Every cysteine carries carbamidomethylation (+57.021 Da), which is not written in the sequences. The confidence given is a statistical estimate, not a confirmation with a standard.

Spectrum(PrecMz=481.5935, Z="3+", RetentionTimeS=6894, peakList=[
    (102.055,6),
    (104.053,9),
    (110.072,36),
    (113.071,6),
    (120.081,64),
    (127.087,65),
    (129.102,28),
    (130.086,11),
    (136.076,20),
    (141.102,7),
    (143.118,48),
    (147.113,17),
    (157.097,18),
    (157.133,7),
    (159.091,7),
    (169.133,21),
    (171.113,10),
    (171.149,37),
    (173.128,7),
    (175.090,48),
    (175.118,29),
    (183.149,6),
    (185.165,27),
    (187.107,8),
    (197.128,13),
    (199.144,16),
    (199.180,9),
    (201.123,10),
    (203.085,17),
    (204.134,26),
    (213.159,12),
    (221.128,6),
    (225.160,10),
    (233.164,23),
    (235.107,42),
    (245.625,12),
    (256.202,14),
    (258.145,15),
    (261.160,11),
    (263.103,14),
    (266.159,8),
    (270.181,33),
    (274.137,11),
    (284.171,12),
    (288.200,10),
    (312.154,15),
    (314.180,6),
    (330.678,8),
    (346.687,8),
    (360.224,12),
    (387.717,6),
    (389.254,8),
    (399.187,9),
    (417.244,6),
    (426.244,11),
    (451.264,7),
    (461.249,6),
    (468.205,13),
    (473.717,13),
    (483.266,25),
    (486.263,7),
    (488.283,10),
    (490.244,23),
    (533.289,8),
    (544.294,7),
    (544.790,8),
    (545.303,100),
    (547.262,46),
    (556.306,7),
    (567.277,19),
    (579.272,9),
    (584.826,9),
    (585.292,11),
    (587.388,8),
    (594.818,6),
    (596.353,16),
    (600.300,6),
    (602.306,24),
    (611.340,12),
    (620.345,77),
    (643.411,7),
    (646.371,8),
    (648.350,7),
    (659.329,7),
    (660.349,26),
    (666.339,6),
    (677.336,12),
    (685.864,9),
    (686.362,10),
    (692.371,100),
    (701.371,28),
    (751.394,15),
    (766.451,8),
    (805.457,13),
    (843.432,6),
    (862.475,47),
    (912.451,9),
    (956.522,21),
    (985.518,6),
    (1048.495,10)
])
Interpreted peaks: {"175.12": "y1", "490.24": "y4", "245.63": "y4++", "547.26": "y5", "274.14": "y5++", "660.35": "y6", "330.68": "y6++", "199.14": "b2", "426.24": "y4-CH4SO", "483.27": "y5-CH4SO", "596.35": "y6-CH4SO", "666.34": "b7-H2O", "171.15": "a2", "104.05": "imm M"}
Potential peptides: {"VVPVDSSVLGPM(ox)AR": "90%"}
Modified residues: oxidation on M12
Error: -0.9 ppm
Share of listed intensity explained: 15%
Residues whose order the peaks leave open: P3-V8, P11-A13

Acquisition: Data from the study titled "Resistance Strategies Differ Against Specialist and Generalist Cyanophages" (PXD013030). Experimental condition: organism: Synechococcus; treatment: cyanophage infection. Digest: trypsin. Peptides were fragmented with HCD and the spectra were recorded on Q Exactive.